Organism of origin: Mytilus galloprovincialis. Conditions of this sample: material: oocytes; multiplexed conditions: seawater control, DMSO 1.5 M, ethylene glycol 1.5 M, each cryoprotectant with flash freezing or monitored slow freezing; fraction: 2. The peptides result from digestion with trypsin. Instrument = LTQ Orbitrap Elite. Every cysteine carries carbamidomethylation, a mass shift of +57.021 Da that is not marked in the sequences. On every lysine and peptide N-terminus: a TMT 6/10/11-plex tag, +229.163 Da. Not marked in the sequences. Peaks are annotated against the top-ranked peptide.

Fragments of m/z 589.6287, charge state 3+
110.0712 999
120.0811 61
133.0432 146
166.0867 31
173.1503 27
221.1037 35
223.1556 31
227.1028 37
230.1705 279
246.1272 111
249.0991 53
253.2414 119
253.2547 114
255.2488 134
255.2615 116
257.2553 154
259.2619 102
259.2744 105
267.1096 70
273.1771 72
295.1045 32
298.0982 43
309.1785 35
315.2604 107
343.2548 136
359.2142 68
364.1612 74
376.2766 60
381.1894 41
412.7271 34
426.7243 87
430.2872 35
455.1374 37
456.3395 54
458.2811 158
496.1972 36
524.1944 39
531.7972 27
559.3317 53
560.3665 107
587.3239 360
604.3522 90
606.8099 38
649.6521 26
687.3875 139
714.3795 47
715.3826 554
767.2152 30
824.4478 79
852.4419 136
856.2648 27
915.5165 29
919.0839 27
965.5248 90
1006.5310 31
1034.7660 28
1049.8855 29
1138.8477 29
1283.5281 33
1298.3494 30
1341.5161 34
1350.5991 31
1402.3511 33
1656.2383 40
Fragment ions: y1+ +F (166.0867), b1+ +E (359.2142), b2+ +V (458.2811), b3+ +E (587.3239), b4+ +Q (715.3826), b5+ +H (852.4419), b5++ (426.7243), b6+ +I (965.5248), b7++ +P (531.7972), a2+ (430.2872), a3+ (559.3317), a4+ (687.3875), a5+ (824.4478), internal-PE (227.1028), internal-EH-H2O (249.0991), internal-EH (267.1096), internal-HC (298.0982), internal-PEH (364.1612), internal-PEHC (524.1944), H immonium (110.0712), F immonium (120.0811), C(cam) immonium (133.0432), tag ion (230.1705)
Potential peptides:
* EVEQHIPEHCIF (99%)
PTMs: only the fixed ones | Monoisotopic mass: 1765.8660 Da | Explained intensity: 60% | Cleavages seen: 8 of 11 | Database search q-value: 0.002 | Organism: Mytilus galloprovincialis | Cleavage: one end was not made by the enzyme | Order taken from the database: E8-I11